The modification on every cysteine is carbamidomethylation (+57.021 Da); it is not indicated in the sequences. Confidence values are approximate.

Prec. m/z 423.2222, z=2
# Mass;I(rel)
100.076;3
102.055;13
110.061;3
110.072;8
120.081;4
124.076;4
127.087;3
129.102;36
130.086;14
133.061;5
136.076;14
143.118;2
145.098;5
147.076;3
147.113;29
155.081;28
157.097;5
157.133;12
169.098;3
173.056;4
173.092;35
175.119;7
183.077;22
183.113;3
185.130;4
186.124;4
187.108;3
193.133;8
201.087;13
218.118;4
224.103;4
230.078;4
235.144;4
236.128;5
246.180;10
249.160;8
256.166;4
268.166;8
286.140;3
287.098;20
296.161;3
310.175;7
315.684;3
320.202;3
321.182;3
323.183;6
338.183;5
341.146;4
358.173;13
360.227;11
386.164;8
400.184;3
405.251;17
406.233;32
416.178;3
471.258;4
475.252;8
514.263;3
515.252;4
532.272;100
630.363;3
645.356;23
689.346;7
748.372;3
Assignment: EAIGDNVK (firm, 99%)
Modifications: none
Elemental formula: C35H60N10O14
Calculated monoisotopic mass: 844.4290 Da
Error: +0.9 ppm
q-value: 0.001
Order not fixed by the main ion series: E1-A2
Fragment matches: a(1) at 102.055, y(1)-H2O at 129.102, y(1)-NH3 at 130.086, y(1) at 147.113, internal-AI-CO at 157.133, internal-GD at 173.056, a(2) at 173.092, b(2)-H2O at 183.077, internal-AI at 185.130, b(2) at 201.087, internal-DN at 230.078, y(2) at 246.180, internal-IGD at 286.140, internal-GDN at 287.098, b(3)-H2O at 296.161, y(6)^2 at 323.183, y(3) at 360.227, internal-GDNV at 386.164, internal-IGDN at 400.184, y(4) at 475.252, y(5)-H2O at 514.263, y(5)-NH3 at 515.252, y(5) at 532.272, y(6) at 645.356

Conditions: enzyme=trypsin. The mass spectrometer used was Q Exactive HF, with HCD as the fragmentation method.